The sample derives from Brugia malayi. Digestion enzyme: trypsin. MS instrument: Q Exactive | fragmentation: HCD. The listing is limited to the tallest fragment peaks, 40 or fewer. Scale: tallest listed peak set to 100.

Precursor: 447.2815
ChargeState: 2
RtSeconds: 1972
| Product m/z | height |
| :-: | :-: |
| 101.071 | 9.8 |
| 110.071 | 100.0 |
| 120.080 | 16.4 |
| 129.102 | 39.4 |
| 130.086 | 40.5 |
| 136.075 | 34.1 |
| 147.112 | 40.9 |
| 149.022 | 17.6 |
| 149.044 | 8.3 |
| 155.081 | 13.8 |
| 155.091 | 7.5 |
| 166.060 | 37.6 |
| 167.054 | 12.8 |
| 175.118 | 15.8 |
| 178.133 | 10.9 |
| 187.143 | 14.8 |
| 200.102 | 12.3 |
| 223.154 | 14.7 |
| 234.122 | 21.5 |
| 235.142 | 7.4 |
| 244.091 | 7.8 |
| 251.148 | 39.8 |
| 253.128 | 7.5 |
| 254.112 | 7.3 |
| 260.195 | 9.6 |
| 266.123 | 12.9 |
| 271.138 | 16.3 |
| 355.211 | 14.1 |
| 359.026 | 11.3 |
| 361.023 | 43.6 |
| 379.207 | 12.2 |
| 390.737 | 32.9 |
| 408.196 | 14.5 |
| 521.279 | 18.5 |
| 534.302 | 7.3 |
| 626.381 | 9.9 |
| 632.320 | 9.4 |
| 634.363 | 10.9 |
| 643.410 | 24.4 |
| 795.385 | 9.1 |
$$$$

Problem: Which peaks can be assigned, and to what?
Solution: 147.112 is y1 | 260.195 is y2 | 643.410 is y6 | 390.737 is y7^2 | 251.148 is b2 | 379.207 is b3 | 521.279 is b5 | 634.363 is b6 | 129.102 is y1-H2O | 130.086 is y1-NH3 | 626.381 is y6-NH3 | 223.154 is a2 | 200.102 is int(QA) | 266.123 is int(HQ) | 271.138 is int(QAA) | 408.196 is int(HQAA) | 101.071 is imm(Q) | 110.071 is imm(H)

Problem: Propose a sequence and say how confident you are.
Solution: IHQAALLK (99%)

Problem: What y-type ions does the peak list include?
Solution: y1, y2, y6 and y7.

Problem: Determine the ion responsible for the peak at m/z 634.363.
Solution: For m/z 634.363, the assignment is b6: the first 6 residues (IHQAAL), charge 1+.

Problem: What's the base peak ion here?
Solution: The ion imm(H) accounts for m/z 110.071: the immonium ion of histidine.